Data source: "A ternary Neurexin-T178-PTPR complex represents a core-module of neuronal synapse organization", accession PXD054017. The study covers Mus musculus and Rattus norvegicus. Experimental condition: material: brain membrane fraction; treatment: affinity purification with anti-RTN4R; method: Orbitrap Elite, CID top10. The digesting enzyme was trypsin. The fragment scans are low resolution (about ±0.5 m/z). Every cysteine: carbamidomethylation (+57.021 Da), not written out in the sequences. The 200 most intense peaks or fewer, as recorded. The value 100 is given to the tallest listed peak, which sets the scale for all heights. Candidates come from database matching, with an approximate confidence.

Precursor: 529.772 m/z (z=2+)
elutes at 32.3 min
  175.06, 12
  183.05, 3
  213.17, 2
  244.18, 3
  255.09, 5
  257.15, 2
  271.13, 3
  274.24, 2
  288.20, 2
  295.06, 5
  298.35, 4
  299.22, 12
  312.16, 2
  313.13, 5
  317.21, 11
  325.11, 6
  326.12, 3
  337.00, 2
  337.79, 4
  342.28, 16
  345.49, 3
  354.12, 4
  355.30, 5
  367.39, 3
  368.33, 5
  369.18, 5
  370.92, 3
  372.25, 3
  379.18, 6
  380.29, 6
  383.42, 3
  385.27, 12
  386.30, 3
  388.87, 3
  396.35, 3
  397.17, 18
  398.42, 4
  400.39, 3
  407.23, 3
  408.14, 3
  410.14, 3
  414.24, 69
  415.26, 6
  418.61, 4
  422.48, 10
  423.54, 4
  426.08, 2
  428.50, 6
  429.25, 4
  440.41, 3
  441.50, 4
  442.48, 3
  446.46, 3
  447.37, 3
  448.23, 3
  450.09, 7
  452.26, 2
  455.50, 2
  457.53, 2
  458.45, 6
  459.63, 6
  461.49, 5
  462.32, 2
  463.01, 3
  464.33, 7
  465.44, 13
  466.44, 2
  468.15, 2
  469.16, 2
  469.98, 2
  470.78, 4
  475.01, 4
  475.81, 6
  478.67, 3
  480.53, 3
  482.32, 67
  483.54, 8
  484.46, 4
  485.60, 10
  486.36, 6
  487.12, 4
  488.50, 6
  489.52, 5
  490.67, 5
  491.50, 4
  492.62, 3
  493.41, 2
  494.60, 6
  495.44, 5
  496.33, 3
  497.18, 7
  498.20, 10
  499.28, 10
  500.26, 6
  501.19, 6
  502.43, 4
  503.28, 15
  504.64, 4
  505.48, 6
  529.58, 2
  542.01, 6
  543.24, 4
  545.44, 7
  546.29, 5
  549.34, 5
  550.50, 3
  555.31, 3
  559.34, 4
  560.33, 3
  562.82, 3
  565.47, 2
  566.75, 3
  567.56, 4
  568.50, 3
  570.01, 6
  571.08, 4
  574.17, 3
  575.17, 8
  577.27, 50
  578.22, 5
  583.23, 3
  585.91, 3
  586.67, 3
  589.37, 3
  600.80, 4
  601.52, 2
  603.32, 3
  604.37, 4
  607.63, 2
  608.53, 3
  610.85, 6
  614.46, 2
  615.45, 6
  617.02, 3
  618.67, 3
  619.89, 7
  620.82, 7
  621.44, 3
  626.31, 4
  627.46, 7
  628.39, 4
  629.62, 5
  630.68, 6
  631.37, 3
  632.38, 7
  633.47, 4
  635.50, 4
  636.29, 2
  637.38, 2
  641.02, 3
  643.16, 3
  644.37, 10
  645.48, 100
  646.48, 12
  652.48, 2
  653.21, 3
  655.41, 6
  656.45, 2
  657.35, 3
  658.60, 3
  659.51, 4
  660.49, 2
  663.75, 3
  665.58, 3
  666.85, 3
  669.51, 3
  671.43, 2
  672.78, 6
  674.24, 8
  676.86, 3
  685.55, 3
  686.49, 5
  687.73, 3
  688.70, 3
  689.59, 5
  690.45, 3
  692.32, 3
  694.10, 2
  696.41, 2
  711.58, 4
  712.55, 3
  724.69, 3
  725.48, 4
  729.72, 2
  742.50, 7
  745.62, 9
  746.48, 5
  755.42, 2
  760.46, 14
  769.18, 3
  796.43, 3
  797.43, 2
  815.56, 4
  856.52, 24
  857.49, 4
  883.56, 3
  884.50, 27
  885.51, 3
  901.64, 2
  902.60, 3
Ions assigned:
175.06 → y1 +R
288.20 → y2 +L
385.27 → y3 +P
482.32 → y4 +P
645.48 → y5 +Y
760.46 → y6 +D
299.22 → b3 +(fo)-GGR
414.24 → b4 +D
577.27 → b5 +Y
884.50 → b8 +PPL
397.17 → b4-NH3
856.52 → a8
386.30 → y3 M+1
415.26 → b4 M+1
578.22 → b5 M+1
646.48 → y5 M+1
885.51 → b8 M+1
Potential peptides:
#1 (fo)-GGRDYPPLR	0.75